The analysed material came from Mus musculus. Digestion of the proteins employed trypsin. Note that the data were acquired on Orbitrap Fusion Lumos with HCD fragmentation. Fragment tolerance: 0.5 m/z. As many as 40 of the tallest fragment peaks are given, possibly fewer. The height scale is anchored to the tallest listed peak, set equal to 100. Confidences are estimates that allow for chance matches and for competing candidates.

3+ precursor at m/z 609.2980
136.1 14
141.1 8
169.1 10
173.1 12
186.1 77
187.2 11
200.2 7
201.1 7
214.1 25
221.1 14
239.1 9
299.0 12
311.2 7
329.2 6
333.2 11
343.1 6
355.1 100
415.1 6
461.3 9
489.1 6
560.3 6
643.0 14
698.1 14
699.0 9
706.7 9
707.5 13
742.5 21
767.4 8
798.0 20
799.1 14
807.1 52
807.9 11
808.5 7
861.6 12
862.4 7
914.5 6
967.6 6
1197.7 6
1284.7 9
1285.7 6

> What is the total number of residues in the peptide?
Its length is 15 residues.

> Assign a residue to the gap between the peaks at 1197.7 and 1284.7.
Difference 87.0, in line with serine (S) (residue mass 87.0).

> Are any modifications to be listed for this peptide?
No, nothing to report.

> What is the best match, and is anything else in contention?
NVEAQSTEEMFVKWK
Estimated confidence: secure

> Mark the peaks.
186.1 [a2+], 807.1 [y13++], 214.1 [b2+], 742.5 [y12++], 798.0 [y13-H2O++], 643.0 [y10++], 698.1 [y11-H2O++], 707.5 [y5+], 333.2 [y2+], 1284.7 [y10+], 706.7 [y11++], 461.3 [y3+], 1197.7 [y9+], 1285.7 [y10+ iso1], 967.6 [y7+], 343.1 [b3+]

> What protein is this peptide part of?
Leukocyte surface antigen CD47 (Cd47, Q61735), residues 45 to 59.

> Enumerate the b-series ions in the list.
b2 and b3.